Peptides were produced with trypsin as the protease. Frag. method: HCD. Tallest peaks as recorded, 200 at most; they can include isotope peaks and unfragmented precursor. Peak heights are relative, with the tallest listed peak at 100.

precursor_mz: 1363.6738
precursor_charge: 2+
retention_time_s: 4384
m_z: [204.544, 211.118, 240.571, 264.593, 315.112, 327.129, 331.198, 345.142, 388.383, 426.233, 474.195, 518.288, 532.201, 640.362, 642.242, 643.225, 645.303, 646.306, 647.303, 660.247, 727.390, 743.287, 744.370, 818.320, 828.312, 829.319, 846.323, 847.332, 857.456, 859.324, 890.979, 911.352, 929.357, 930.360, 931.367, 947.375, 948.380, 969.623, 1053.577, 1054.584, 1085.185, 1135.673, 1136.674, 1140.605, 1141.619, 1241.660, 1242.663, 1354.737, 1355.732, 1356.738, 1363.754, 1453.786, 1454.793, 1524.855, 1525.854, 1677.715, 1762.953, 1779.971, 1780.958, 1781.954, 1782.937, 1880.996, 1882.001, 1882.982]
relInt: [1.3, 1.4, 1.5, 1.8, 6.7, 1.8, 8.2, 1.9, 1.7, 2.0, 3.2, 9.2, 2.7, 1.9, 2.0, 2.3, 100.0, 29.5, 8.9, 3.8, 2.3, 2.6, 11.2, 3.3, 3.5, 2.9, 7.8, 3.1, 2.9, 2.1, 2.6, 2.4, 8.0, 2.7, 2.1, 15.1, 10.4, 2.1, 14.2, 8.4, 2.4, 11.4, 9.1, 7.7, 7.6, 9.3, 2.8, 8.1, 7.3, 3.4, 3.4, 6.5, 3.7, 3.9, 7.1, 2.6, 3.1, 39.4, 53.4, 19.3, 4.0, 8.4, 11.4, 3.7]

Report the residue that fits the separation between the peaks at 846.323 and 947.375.
They sit 101.052 apart, and that matches threonine (T) (residue mass 101.048).

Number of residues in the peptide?
The peptide is 26 residues long.

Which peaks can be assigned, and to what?
m/z 331.198: y3 +PSK
m/z 645.303: y6 +PGC[Carbamidomethyl]
m/z 744.370: y7 +V
m/z 857.456: y8 +L
m/z 1053.577: y10 +PV
m/z 1140.605: y11 +S
m/z 1241.660: y12 +T
m/z 1354.737: y13 +L
m/z 1524.855: y15 +AV
m/z 1779.971: y18 +PGT
m/z 1880.996: y19 +T
m/z 660.247: b6
m/z 846.323: b7 +W
m/z 947.375: b8 +T
m/z 1762.953: y18-NH3
m/z 642.242: b6-H2O
m/z 643.225: b6-NH3
m/z 828.312: b7-H2O
m/z 929.357: b8-H2O
m/z 315.112: internal-PGC[Carbamidomethyl]
m/z 327.129: internal-DTQ-H2O
m/z 345.142: internal-DTQ
m/z 426.233: internal-PGTAV
m/z 532.201: internal-DEWT
m/z 646.306: y6 13C
m/z 647.303: y6 13C2
m/z 829.319: b7-H2O 13C
m/z 847.332: b7 13C
m/z 930.360: b8-H2O 13C
m/z 931.367: b8-H2O 13C2
m/z 948.380: b8 13C
m/z 1054.584: y10 13C
m/z 1242.663: y12 13C
m/z 1355.732: y13 13C
m/z 1356.738: y13 13C2
m/z 1525.854: y15 13C
m/z 1882.001: y19 13C

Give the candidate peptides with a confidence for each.
ADTQDEWTPGTAVLTSPVLVPGC[Carbamidomethyl]PSK (99%)

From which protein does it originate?
Methyl-CpG-binding domain protein 1 (MBD1, Q9UIS9), residues 503 to 528.

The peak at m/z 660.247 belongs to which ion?
The ion b6 accounts for m/z 660.247: the first 6 residues (ADTQDE), charge 1+.

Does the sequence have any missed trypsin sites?
No site was missed.

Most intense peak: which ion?
You are looking at y6 at m/z 645.303, which corresponds to the last 6 residues (PGCPSK), charge 1+.